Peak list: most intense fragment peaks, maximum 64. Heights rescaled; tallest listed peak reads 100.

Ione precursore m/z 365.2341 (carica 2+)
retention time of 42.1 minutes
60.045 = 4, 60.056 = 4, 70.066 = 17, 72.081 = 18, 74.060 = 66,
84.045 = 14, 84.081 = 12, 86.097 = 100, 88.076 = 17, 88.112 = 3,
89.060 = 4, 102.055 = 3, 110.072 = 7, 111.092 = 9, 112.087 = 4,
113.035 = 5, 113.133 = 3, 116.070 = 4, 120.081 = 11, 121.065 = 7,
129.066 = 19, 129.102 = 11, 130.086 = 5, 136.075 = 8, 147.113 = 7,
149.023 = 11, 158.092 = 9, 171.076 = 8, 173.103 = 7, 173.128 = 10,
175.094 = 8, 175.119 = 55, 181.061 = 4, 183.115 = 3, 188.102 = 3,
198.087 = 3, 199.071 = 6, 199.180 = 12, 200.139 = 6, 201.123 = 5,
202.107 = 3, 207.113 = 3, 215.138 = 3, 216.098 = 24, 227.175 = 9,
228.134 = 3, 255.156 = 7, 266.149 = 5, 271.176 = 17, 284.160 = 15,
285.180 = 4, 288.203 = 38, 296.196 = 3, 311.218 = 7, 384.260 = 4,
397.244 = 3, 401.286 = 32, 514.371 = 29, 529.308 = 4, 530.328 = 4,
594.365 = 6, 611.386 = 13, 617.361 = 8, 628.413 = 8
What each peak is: 86.097 Imm-L/I, 175.119 y_1, 288.203 y_2, 401.286 y_3, 129.066 b_2, 271.176 y_2-NH3, 158.092 y_1-NH3, 60.045 Imm-S, 384.260 y_3-NH3, 112.087 Imm-R-NH3
Likeliest peptide: AGISLIR
Certainty: possible
Lower-ranked matches: TVAGILR (unlikely)

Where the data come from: The sample originates from Schistosoma mansoni. Sample conditions: material: male head; time: adult, 45 days after mouse infection; sex: male. Peptides were generated by digestion with trypsin.